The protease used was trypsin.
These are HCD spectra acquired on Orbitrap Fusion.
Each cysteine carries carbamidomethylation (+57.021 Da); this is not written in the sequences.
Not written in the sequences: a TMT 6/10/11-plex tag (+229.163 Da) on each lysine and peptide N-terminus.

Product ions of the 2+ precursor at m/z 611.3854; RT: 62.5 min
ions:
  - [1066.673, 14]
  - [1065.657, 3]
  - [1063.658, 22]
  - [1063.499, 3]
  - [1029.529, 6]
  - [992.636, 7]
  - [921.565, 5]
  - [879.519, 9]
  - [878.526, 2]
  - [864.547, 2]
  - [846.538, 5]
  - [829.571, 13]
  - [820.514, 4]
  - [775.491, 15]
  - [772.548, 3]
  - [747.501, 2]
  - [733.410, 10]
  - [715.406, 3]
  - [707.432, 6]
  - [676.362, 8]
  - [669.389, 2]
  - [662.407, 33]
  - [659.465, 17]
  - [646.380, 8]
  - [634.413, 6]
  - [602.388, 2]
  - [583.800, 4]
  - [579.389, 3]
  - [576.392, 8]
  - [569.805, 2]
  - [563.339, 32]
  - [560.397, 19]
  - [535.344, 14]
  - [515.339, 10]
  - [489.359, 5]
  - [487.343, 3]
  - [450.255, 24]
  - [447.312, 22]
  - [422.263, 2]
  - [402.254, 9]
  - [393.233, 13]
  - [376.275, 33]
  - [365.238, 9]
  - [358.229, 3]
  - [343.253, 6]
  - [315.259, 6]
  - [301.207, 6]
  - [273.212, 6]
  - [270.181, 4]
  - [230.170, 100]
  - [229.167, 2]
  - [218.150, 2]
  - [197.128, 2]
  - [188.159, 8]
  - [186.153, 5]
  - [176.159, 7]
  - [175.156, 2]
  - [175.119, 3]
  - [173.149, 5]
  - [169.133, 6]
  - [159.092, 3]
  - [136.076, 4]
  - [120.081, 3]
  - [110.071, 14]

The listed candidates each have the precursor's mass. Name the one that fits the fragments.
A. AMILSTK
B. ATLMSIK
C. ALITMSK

Selected: B, ATLMSIK.

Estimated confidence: 0.99
Identified fragments: 230.170: whole tag; 376.275: y1; 515.339: b3; 733.410: b5; 402.254: b2; 576.392: y3; 646.380: b4; 301.207: b1; 707.432: y4; 273.212: a1; 921.565: y6; 489.359: y2; 820.514: y5; 487.343: a3; 715.406: b5-H2O